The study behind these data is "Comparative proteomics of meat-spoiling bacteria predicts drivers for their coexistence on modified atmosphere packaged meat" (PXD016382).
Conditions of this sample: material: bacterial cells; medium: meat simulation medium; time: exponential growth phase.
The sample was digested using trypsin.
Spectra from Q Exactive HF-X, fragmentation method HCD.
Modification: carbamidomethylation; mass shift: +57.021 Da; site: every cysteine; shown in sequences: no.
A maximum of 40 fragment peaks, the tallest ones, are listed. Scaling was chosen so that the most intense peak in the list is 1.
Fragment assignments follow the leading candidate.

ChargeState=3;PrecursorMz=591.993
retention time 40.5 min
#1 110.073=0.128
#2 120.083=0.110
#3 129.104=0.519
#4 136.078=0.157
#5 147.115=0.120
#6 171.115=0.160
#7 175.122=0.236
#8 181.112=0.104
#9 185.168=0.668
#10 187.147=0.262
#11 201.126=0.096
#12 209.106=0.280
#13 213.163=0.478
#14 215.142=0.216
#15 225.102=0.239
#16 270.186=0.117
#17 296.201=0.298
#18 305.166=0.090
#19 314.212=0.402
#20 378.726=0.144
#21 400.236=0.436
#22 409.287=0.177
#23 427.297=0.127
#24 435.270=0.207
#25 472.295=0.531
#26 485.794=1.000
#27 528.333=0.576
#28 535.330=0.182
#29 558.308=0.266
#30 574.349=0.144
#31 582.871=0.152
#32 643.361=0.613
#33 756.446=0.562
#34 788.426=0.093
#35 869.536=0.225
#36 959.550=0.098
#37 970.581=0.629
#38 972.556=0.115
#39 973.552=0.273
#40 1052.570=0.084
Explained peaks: 110.073 -> imm. H | 120.083 -> imm. F | 171.115 -> a2 | 175.122 -> y1 | 472.295 -> y4 | 788.426 -> y14(2+) | 1052.570 -> y9
Shortlist:
#1 TPSSHIVSFSMKPVTR (strong, 90%)
Mods: none
Formula: C78H128N22O23S
Share of listed intensity explained: 12%
Bonds covered: 4 of 15
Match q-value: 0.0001
Source protein: GntR family transcriptional regulator (BTBSAS_10168, A0A1D2KX73)
Species: Brochothrix thermosphacta
Observed mass: 1772.957 Da
Order not shown by the fragments: T1-P2, S3-V7, S8-K12, P13-T15